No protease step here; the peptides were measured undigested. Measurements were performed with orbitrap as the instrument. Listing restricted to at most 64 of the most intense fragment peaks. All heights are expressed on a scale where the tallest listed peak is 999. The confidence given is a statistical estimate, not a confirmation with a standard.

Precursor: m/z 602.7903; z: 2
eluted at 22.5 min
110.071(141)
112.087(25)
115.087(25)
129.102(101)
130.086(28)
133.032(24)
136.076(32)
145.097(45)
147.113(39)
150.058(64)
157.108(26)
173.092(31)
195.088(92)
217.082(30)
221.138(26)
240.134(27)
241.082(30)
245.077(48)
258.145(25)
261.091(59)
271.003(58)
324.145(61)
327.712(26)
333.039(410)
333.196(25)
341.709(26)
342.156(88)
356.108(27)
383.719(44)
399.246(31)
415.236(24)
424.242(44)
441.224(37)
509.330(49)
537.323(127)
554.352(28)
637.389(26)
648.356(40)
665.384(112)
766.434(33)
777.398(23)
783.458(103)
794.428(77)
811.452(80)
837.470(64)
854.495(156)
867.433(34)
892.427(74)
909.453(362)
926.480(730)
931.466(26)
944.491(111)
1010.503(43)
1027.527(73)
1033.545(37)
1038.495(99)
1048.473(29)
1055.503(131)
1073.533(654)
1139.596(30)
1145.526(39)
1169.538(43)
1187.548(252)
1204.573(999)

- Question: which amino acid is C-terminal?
  Methionine (M)

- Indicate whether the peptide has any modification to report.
  The answer is no.

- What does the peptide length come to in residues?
  Number of residues: 9.

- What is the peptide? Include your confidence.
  {"RQRLQEDEM": 0.99}

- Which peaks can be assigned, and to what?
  [(112.087, "immonium R-NH3"), (150.058, "y1"), (261.091, "y2-H2O"), (333.196, "b5-NH3^2"), (341.709, "b5^2"), (424.242, "b3-NH3"), (537.323, "b4-NH3"), (554.352, "b4"), (665.384, "b5-NH3"), (783.458, "a6"), (794.428, "b6-NH3"), (811.452, "b6"), (909.453, "b7-NH3"), (926.480, "b7"), (1038.495, "b8-NH3"), (1048.473, "y8"), (1204.573, "precursor")]

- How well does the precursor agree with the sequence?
  A theoretical m/z of 602.7906 puts the error at -0.5 ppm.

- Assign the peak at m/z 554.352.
  The identity of the m/z 554.352 peak is b4: the first 4 residues (RQRL), charge 1+.